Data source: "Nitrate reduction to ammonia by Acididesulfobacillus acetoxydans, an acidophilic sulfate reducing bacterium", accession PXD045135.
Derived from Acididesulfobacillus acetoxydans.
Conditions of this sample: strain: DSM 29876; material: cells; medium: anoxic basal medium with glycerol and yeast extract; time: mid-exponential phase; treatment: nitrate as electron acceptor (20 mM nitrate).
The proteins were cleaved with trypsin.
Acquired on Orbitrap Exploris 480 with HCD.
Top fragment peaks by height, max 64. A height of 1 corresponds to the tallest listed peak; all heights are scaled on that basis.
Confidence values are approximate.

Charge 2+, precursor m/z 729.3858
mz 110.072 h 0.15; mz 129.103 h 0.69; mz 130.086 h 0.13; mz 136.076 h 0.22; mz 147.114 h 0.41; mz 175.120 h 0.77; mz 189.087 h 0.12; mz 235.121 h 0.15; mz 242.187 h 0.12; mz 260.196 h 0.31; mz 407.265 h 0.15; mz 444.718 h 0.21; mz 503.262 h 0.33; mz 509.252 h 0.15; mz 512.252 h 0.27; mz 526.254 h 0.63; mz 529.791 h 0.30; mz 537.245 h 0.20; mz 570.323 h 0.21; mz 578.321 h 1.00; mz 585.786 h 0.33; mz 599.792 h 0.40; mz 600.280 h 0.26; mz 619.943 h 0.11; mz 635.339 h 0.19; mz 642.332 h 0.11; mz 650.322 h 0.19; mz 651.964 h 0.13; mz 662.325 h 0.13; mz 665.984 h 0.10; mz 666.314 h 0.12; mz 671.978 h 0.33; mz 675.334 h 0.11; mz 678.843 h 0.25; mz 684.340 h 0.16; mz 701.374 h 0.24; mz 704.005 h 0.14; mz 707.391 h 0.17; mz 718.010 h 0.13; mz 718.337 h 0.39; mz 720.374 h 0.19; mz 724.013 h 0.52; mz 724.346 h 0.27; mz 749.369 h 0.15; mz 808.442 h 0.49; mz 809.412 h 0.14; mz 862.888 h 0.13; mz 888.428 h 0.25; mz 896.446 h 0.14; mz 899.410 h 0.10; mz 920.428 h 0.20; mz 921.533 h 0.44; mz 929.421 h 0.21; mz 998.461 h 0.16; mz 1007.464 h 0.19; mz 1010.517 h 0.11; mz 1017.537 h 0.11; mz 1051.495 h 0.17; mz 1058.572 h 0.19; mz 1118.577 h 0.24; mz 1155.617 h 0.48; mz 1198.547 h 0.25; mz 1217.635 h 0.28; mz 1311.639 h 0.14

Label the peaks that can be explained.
{"y1 +K": 147.114, "y2 +I": 260.196, "y3 +F": 407.265, "y4 +Y": 570.323, "y5 +H": 707.391, "y6 +T": 808.442, "y7 +I": 921.533, "y8 +H": 1058.572, "y8^2": 529.791, "y9 +P": 1155.617, "y9^2": 578.321, "y10^2 +N": 635.339, "y11^2 +S": 678.843, "b2 +TS": 189.087, "b5 +NPH": 537.245, "b6 +I": 650.322, "b8 +TH": 888.428, "b8^2": 444.718, "b9 +Y": 1051.495, "b9^2": 526.254, "b10 +F": 1198.547, "b10^2": 599.792, "b11 +I": 1311.639, "y1-H2O": 129.103, "y1-NH3": 130.086, "y2-H2O": 242.187, "precursor-H2O^2": 720.374, "int PH": 235.121, "int PHITHY": 749.369, "Imm-H": 110.072, "Imm-Y": 136.076}

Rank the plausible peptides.
TSNPHITHYFIK (0.99)

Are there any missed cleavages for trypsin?
No missed cleavages.